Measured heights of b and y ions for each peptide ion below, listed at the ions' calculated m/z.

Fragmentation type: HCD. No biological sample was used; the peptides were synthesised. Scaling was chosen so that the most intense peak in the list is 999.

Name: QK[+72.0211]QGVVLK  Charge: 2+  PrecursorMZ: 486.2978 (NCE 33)
147.113 999 y1
260.197 889 y2
329.182 573 b2
359.265 520 y3
422.269 42 y7++
457.241 76 b3
458.334 76 y4
514.262 33 b4
515.355 635 y5
613.330 132 b5
712.399 94 b6
825.483 19 b7
843.530 145 y7

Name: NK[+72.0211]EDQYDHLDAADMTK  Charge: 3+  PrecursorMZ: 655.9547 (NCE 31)
147.113 862 y1
248.160 449 y2
315.166 999 b2
344.151 17 b5++
379.201 517 y3
444.209 205 b3
494.228 137 y4
501.240 113 y9++
551.725 23 b8++
558.753 181 y10++
559.236 152 b4
565.265 233 y5
608.267 23 b9++
636.302 329 y6
640.285 293 y11++
687.294 36 b5
704.314 156 y12++
736.818 80 b12++
751.329 517 y7
761.828 611 y13++
794.332 15 b13++
826.349 431 y14++
850.358 25 b6
864.413 285 y8
910.376 14 b15++
926.407 30 y15++
965.385 10 b7
1001.472 272 y9
1116.499 126 y10
1279.562 32 y11

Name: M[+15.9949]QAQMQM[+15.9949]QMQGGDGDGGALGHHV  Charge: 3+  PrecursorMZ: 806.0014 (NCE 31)
255.145 471 y2
276.101 754 b2
347.138 567 b3
374.198 119 y8++
392.204 70 y3
449.226 611 y4
460.223 393 y10++
475.197 378 b4
517.736 117 y11++
562.310 109 y5
574.758 26 y13++
606.237 999 b5
633.347 148 y6
690.368 177 y7
747.390 639 y8
862.417 56 y9
881.331 339 b7
919.438 227 y10
971.404 127 y19++
1034.465 77 y11

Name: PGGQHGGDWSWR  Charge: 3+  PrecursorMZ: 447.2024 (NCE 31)
155.081 165 b2
175.119 909 y1
212.103 26 b3
224.619 11 y3++
239.114 426 b5++
267.625 165 b6++
317.658 42 y4++
340.162 121 b4
353.649 247 b8++
361.198 115 y2
432.193 18 y7++
446.688 49 b9++
448.230 940 y3
490.204 11 b10++
500.723 476 y8++
564.752 23 y9++
593.263 171 y10++
621.774 999 y11++
634.310 519 y4
749.337 72 y5
806.358 187 y6
863.379 747 y7
979.402 7 b10
1000.438 107 y8

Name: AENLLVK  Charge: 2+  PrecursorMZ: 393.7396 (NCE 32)
147.113 482 y1
201.087 603 b2
246.181 428 y2
315.130 145 b3
359.265 230 y3
428.214 77 b4
472.349 166 y4
541.298 30 b5
586.392 999 y5
640.366 12 b6
715.435 364 y6

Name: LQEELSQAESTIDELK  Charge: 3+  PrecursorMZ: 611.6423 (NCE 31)
147.113 157 y1
242.150 525 b2
260.197 236 y2
309.179 50 y5++
359.703 32 y6++
371.193 91 b3
500.235 434 b4
504.266 592 y4
567.288 44 y10++
610.804 98 y11++
613.319 421 b5
617.350 296 y5
700.351 98 b6
718.398 287 y6
796.388 25 y14++
805.430 999 y7
828.410 204 b7
899.447 39 b8
934.473 593 y8
1005.510 300 y9
1028.490 38 b9
1115.521 50 b10
1444.680 15 b13

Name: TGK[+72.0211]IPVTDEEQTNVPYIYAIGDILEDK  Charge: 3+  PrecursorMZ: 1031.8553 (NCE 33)
147.113 27 y1
262.140 70 y2
359.193 999 b3
391.182 66 y3
472.277 319 b4
504.266 108 y4
569.329 22 b5
617.350 117 y5
668.398 78 b6
686.336 19 b12++
732.377 60 y6
755.395 34 y13++
769.445 24 b7
789.399 361 y7
792.891 20 b14++
804.930 9 y14++
884.472 18 b8
902.483 197 y8
973.520 207 y9
1013.515 30 b9
1136.583 305 y10
1142.558 30 b10
1249.667 132 y11
1270.616 26 b11
1371.664 14 b12
1412.731 51 y12
1485.707 23 b13
1509.784 495 y13
1584.775 88 b14
1608.852 24 y14

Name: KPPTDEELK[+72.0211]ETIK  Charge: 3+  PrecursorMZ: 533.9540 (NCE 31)
147.113 668 y1
226.155 203 b2
260.197 200 y2
270.145 21 b5++
334.666 50 b6++
345.705 130 y5++
361.245 209 y3
399.187 39 b7++
402.247 317 y6++
424.255 62 b4
455.729 5 b8++
490.287 999 y4
531.290 36 y8++
539.282 307 b5
588.803 3 y9++
620.309 13 b10++
668.325 439 b6
670.833 17 b11++
727.375 18 b12++
736.380 45 y12++
797.368 528 b7
803.487 368 y6
910.452 164 b8
932.530 135 y7
1110.568 9 b9
1239.610 3 b10

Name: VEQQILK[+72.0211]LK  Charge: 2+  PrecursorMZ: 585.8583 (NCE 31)
147.113 822 y1
229.118 870 b2
260.197 755 y2
357.177 333 b3
460.313 712 y3
471.803 47 y7++
573.397 999 y4
598.320 115 b5
686.481 434 y5
711.404 13 b6
814.540 688 y6
942.598 568 y7
1071.641 134 y8

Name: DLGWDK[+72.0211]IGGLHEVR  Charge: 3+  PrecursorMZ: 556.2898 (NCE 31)
175.119 178 y1
229.118 999 b2
270.648 12 y4++
274.187 92 y2
355.701 18 y6++
384.212 131 y7++
403.230 54 y3
440.754 79 y8++
472.219 38 b4
540.289 165 y4
540.812 107 y9++
564.290 45 b10++
598.325 168 y10++
691.365 26 y11++
710.394 129 y6
719.875 161 y12++
767.416 625 y7
776.418 72 y13++
787.362 2 b6
880.500 246 y8
900.446 10 b7
957.468 2 b8
1080.616 29 y9
1195.643 119 y10
1264.632 7 b11

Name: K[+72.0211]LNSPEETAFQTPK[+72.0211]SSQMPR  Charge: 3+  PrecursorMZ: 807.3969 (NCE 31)
175.119 344 y1
258.145 55 b4++
272.172 504 y2
314.207 115 b2
371.193 184 b6++
403.212 50 y3
428.250 87 b3
435.714 33 b7++
453.229 77 y7++
486.238 124 b8++
501.755 358 y8++
521.756 27 b9++
552.279 71 y9++
616.309 37 y10++
618.303 148 y5
689.843 8 y11++
705.335 188 y6
725.361 27 y12++
741.378 34 b6
758.370 23 b13++
858.428 38 b14++
870.420 73 b7
905.451 72 y7
945.460 38 b16++
953.454 103 y16++
971.468 18 b8
1002.504 999 y8
1009.489 31 b17++
1042.505 163 b9
1053.992 9 y18++
1103.551 204 y9
1189.573 73 b10
1231.610 90 y10
1317.632 5 b11
1378.678 3 y11
1550.763 8 y13

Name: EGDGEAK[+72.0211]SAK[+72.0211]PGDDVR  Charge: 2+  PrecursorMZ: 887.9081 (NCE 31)
175.119 197 y1
187.071 64 b2
274.187 295 y2
302.098 50 b3
359.120 22 b4
389.214 29 y3
488.162 16 b5
504.241 4 y4
561.263 999 y5
658.315 523 y6
751.318 2 b14++
759.316 16 b7
846.348 74 b8
858.432 128 y7
917.385 19 b9
929.469 56 y8
1016.501 255 y9
1216.617 68 y10
1287.654 57 y11

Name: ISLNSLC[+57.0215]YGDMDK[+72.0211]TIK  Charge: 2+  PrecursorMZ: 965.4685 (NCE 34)
147.113 457 y1
201.123 915 b2
260.197 296 y2
361.245 225 y3
428.250 189 b4
515.282 141 b5
561.361 694 y4
676.388 277 y5
807.428 456 y6
979.477 878 y8
1142.540 999 y9